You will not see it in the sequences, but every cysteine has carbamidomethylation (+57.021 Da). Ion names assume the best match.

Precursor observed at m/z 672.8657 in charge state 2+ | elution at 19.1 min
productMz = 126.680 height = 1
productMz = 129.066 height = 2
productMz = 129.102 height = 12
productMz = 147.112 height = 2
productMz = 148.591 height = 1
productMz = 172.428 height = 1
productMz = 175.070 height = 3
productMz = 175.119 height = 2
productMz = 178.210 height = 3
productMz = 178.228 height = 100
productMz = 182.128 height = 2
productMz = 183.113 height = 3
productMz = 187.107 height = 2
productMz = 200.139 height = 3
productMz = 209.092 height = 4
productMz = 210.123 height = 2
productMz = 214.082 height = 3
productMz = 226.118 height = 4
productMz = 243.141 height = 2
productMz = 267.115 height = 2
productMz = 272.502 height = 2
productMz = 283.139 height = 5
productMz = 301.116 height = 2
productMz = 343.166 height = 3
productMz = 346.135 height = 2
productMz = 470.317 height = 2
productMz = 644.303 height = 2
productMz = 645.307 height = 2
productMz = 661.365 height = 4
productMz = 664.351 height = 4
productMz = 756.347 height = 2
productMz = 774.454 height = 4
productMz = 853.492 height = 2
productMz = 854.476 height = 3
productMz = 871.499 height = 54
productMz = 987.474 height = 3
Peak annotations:
mz,ion
175.12,y(1) +R
661.37,y(6)
774.45,y(7) +L
871.50,y(8) +P
175.07,b(2) +SS
346.14,b(4) +GN
343.17,y(3)-NH3
853.49,y(8)-H2O
854.48,y(8)-NH3
214.08,b(3)-H2O
664.35,prec-NH3²⁺
Match: SSGNKPLSITQGR
Assignment confidence: confident
Mods: none
Molecular formula: C55H97N19O20
Calculated mass: 1343.7157 Da
Mass error: +0.8 ppm
Cleavages seen: 6 of 12
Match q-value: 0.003
Order taken from the database: G3-N4, S8-G12

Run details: Sample: Arabidopsis thaliana. Sample details: strain: Col-0; method: IP-MS, 140 min gradient, Orbitrap. Protease for the digest: trypsin. Method used for fragmentation: HCD.